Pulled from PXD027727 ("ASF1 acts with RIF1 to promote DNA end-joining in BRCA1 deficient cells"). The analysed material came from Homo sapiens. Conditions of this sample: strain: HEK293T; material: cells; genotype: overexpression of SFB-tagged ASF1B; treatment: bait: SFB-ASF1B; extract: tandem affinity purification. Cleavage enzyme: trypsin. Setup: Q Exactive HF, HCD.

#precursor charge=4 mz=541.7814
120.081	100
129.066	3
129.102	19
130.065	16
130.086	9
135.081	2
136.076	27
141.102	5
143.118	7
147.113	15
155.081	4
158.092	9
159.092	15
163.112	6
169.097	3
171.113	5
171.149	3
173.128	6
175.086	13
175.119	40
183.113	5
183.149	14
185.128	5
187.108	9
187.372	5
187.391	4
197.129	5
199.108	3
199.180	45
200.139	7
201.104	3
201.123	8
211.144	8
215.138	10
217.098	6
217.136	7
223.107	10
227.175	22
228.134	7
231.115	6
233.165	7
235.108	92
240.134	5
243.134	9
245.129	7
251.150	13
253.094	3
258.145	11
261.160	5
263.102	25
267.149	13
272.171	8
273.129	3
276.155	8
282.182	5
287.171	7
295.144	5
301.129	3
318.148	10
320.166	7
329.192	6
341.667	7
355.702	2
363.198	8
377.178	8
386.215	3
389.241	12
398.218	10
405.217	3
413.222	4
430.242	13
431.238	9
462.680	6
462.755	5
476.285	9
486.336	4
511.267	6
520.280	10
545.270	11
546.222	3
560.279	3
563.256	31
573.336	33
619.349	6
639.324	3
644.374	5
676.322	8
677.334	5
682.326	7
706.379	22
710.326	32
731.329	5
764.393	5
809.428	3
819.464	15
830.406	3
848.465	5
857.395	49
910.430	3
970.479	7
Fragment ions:
120.081	imm(F)
136.076	imm(Y)
158.092	y1-17
175.119	y1
183.149	a2
211.144	b2
320.166	b5^2
329.192	y3
341.667	y6^2
405.217	b7^2
430.242	y4
511.267	b4
545.270	y5
639.324	b5
682.326	y6
809.428	b7
910.430	y8
Proposed peptides: {"PIYHQVAVQFADLHDTPGR": "90%"}
Mass error: +4.8 ppm
Intensity explained: 24%
Bonds covered: 10 of 18
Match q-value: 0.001
Protein match: Acetyl-CoA carboxylase 1 (ACACA, Q13085)
Location: 2177-2195
Protein's organism: Homo sapiens
Neutral mass: 2163.096 Da